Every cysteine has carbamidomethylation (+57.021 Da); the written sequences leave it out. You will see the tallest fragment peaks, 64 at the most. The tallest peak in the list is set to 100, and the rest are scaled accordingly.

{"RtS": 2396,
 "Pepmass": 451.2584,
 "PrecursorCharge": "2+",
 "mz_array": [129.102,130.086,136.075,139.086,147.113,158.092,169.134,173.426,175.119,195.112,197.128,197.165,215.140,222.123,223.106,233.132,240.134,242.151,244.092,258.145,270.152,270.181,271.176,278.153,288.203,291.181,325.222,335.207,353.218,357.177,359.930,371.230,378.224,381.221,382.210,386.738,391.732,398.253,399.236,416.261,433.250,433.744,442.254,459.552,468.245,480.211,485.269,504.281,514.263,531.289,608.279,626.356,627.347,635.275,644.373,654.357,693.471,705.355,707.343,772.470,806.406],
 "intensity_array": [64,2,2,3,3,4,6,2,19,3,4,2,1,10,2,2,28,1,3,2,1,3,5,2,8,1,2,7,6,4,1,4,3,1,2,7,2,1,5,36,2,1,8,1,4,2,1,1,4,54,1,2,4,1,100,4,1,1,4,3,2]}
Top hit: EKLDQLR (confidence 50%); or EKLDQIR (confidence 50%)
The I/L forms fit the peaks equally well.
Measured neutral mass: 900.502 Da
What each peak is, taking the likeliest candidate: 158.09 y1-NH3 | 175.12 y1 | 240.13 b2-H2O | 242.15 internal QL | 244.09 internal DQ | 258.15 b2 | 271.18 y2-NH3 | 288.20 y2 | 353.22 b3-H2O | 357.18 internal LDQ | 371.23 b3 | 378.22 y6-NH3 2+ | 386.74 y6 2+ | 398.25 y3-H2O | 399.24 y3-NH3 | 416.26 y3 | 442.25 prec-H2O 2+ | 468.25 b4-H2O | 485.27 internal KLDQ | 514.26 y4-NH3 | 531.29 y4 | 626.36 y5-H2O | 627.35 y5-NH3 | 644.37 y5 | 772.47 y6

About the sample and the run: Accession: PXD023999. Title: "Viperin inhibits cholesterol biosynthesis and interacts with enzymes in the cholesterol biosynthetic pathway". The sample was obtained from Homo sapiens. Recorded for this sample: strain: HEK293T; material: cells; genotype: 3x-FLAG empty vector; treatment: anti-FLAG pull-down; extract: anti-FLAG immunoprecipitation. The protein sample was treated with trypsin for digestion. The mass spectrometer used was Orbitrap Fusion, with HCD as the fragmentation method.